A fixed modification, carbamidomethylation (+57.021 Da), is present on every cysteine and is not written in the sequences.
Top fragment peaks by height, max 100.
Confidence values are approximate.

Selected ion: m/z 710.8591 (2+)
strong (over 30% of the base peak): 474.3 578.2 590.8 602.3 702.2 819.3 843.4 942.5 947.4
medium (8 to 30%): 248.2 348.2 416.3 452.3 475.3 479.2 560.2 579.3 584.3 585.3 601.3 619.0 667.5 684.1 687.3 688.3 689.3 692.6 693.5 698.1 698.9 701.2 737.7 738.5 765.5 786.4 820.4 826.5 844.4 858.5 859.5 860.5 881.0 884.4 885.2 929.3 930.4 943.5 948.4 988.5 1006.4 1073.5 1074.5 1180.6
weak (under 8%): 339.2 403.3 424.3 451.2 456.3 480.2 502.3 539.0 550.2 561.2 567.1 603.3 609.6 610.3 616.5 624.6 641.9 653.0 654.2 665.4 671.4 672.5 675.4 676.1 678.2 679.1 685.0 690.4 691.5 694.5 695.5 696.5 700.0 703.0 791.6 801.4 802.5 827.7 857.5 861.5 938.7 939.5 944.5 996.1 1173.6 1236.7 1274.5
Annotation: 248.2 y2 | 348.2 b3 | 451.2 a4 | 474.3 y4 | 475.3 y4 13C | 479.2 b4 | 480.2 b4 13C | 550.2 a5 | 560.2 b5-H2O | 578.2 b5 | 579.3 b5 13C | 585.3 y5-NH3 | 602.3 y5 | 603.3 y5 13C | 619.0 y10^2 | 667.5 y11^2 | 678.2 a6 | 702.2 precursor-H2O^2 | 801.4 b7-H2O | 819.3 b7 | 820.4 b7 13C | 843.4 y7 | 844.4 y7 13C | 929.3 b8-H2O | 930.4 b8-NH3 | 942.5 y8 | 943.5 y8 13C | 947.4 b8 | 948.4 b8 13C | 1073.5 y9 | 1074.5 y9 13C | 1173.6 b10 | 1236.7 y10 | 1274.5 b11
Candidate: SPYMVQIQPETK
Confidence: 99%
Calculated monoisotopic mass: 1419.7068 Da

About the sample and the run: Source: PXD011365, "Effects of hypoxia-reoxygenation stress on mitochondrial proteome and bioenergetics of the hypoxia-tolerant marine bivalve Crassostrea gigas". This one is from Magallana gigas. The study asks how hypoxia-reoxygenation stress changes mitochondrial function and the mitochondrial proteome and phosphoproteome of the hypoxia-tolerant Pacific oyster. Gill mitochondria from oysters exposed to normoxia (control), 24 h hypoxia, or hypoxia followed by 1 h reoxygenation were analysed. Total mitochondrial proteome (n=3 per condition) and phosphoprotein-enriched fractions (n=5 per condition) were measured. Enzymatic digestion was performed using trypsin. Fragmented using CID. The fragment scans are low resolution (about ±0.5 m/z).